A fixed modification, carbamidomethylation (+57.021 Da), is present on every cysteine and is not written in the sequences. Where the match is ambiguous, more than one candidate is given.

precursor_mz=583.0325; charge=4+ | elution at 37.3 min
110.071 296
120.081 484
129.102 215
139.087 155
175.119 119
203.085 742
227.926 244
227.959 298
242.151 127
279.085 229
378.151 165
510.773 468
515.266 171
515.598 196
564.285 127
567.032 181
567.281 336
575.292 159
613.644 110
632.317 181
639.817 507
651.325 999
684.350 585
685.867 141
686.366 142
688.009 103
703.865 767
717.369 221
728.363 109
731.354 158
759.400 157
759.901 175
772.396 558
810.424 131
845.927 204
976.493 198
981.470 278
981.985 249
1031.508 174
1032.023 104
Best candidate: M(ox)MVGGFFHKEEFRPNAPYR 75% / MM(ox)VGGFFHKEEFRPNAPYR 20%
Same sequence; the site is what is uncertain.
Fragment matches under the best match: y1 at 175.119, y6 at 717.369, y8(2+) at 510.773, y9(2+) at 575.292, y10(2+) at 639.817, y11(2+) at 703.865, y12(2+) at 772.396, y12(3+) at 515.266, y13(2+) at 845.927, y13(3+) at 564.285, y15(3+) at 632.317, y16(2+) at 976.493, y16(3+) at 651.325, y17(3+) at 684.350, b2 at 279.085, b3 at 378.151, precursor-CH4SO(4+) at 567.032, Imm-H at 110.071, Imm-F at 120.081, y12(3+) 13C at 515.598, precursor-CH4SO(4+) 13C at 567.281

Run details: Organisms in this study: Mus musculus and Heterocephalus glaber. The study asks how naked mole-rat hearts handle glycogen under anoxia and whether amylase protein is present in naked mole-rat and mouse organs. Heart, liver and brain homogenates from both species were separated by SDS-PAGE, and bands in the expected amylase size ranges were excised and analysed by proteomics to verify amylase. Experimental condition: extract: in-gel tryptic digest. Peptides were produced with trypsin as the protease. Precursors were fragmented using HCD; instrument: Orbitrap Exploris 480.